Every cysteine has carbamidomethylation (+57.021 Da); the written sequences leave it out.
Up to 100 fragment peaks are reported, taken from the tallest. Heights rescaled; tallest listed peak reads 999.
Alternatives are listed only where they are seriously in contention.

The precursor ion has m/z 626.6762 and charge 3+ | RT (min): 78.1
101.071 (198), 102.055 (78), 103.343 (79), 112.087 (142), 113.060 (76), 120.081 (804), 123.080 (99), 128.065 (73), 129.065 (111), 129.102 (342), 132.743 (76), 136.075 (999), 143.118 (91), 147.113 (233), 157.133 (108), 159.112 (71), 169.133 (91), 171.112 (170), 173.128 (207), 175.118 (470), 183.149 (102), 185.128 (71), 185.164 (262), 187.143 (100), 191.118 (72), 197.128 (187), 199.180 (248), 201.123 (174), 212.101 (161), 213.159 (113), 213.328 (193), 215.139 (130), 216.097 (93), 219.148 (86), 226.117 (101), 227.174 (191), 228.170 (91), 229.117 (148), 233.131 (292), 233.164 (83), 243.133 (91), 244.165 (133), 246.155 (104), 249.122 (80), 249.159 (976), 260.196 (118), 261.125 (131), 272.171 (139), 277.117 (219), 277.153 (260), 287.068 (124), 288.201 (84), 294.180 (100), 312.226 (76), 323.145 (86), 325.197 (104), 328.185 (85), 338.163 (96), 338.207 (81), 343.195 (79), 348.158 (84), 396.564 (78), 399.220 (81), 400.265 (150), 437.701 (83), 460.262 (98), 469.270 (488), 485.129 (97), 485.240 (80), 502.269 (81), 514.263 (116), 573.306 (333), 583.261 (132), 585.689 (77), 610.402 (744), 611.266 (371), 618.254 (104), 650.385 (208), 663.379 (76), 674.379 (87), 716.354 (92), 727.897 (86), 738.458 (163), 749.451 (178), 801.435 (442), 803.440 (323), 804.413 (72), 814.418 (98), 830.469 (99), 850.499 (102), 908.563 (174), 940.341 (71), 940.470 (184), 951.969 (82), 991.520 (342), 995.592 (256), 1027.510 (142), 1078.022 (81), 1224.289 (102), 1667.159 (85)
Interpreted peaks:
immonium Y: 136.075
a_2: 249.159
immonium F: 120.081
y_5: 610.402
y_14^2+: 801.435
y_1-H2O: 129.102
b_2: 277.153
y_9: 995.592
y_1: 147.113
immonium Q: 101.071
y_8: 908.563
y_6: 738.458
y_3: 400.265
immonium R-NH3: 112.087
y_2: 244.165
y_13^2+: 727.897
immonium E: 102.055
y_12^2+: 663.379
Sequence: YLFETTQSGLQPIRPK
Chance of being right: 99%
Not ruled out: none
Modifications: none | Formula: C86H136N22O25 | Precursor mass error: +1.1 ppm | Intensity explained: 36% | Bond coverage: 10 of 15 | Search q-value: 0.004 | Source protein: Brain-specific angiogenesis inhibitor 3 (BAI3, A0A2B4SXN2) | Position in protein: 629-644 | Order not fixed by the main ion series: Y1-L2, T5-Q7, G9-L10, P12-I13

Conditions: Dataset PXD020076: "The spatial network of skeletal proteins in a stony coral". Material from Stylophora pistillata was analysed. The sample: material: skeleton (cleaned skeletal powder); treatment: BS3 cross-linking; extract: EDTA-insoluble skeletal organic matrix. Cleavage enzyme: trypsin. The mass spectrometer used for acquisition was Q Exactive HF.